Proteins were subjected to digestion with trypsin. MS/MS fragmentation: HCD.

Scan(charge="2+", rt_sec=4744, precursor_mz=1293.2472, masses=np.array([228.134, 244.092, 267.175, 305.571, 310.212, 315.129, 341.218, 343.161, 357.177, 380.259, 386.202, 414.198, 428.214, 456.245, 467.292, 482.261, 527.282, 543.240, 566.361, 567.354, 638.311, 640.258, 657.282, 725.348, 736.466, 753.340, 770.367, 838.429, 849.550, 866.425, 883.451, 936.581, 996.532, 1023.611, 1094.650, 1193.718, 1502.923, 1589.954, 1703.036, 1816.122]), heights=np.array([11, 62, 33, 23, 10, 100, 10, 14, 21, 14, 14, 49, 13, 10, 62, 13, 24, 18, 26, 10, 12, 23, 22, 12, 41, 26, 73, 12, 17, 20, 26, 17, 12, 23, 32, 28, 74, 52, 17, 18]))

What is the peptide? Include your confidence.
DQAVENILLSPLVVASSLGLVSLGGK(+6) (firm, 99%)

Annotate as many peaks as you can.
228.134 = NI internal, 244.092 = b(2)+, 267.175 = y(3)+, 310.212 = PLV internal, 315.129 = b(3)+, 341.218 = NIL internal, 343.161 = VEN internal, 357.177 = ENI internal, 380.259 = y(4)+, 386.202 = a(4)+, 414.198 = b(4)+, 428.214 = QAVE internal, 456.245 = VENI internal, 467.292 = y(5)+, 543.240 = b(5)+, 566.361 = y(6)+, 640.258 = b(6)-NH3+, 657.282 = b(6)+, 736.466 = y(8)+, 753.340 = b(7)-NH3+, 770.367 = b(7)+, 849.550 = y(9)+, 866.425 = b(8)-NH3+, 883.451 = b(8)+, 936.581 = y(10)+, 996.532 = b(9)+, 1023.611 = y(11)+, 1094.650 = y(12)+, 1193.718 = y(13)+, 1502.923 = y(16)+, 1589.954 = y(17)+, 1703.036 = y(18)+, 1816.122 = y(19)+

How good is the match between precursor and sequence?
The theoretical m/z is 1293.2464, which gives an error of +0.6 ppm.

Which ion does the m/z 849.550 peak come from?
Peak at m/z 849.550, assigned y(9)+: the last 9 residues (LGLVSLGGK), charge 1+.

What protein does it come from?
Serpin H1 (Serpinh1, P19324), residues 60 to 85.